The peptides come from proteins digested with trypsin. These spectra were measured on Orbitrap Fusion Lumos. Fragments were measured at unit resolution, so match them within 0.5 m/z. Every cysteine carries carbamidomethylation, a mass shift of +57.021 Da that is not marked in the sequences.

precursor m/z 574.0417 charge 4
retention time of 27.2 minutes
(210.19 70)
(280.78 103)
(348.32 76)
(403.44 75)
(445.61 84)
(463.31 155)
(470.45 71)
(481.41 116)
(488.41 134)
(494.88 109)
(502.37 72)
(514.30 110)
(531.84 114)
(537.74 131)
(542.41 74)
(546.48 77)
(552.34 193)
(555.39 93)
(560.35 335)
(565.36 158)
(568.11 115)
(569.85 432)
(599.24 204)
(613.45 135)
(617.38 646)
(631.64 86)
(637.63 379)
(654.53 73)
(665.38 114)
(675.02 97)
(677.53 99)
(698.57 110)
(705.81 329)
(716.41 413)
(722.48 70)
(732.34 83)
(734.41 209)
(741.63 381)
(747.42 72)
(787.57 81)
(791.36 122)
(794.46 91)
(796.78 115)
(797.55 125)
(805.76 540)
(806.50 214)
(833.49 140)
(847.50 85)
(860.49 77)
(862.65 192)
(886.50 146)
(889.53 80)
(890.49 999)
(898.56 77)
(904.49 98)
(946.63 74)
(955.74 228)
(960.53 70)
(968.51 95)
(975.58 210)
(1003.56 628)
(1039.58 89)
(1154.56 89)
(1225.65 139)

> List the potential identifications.
QAAIDAIEAGKADAYTENKGTR
Assignment confidence: firm, 99%
Close rivals: n/a

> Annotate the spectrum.
481.41 is b5-H2O; 494.88 is y14(3+); 537.74 is y15(3+); 542.41 is a6; 552.34 is b6-H2O; 569.85 is p-H2O(4+); 599.24 is y17(3+); 613.45 is y11(2+); 637.63 is y18(3+); 665.38 is b7-H2O; 677.53 is y12(2+); 705.81 is y13(2+); 722.48 is y21(3+); 741.63 is y14(2+); 794.46 is b8-H2O; 805.76 is y15(2+) or y7; 862.65 is y16(2+); 946.63 is y18-H2O(2+); 955.74 is y18(2+); 968.51 is y8; 1039.58 is y9; 1154.56 is y10; 1225.65 is y11

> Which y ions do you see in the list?
y8, y9, y10, y11, y12, y13, y14, y15, y16, y17, y18 and y21.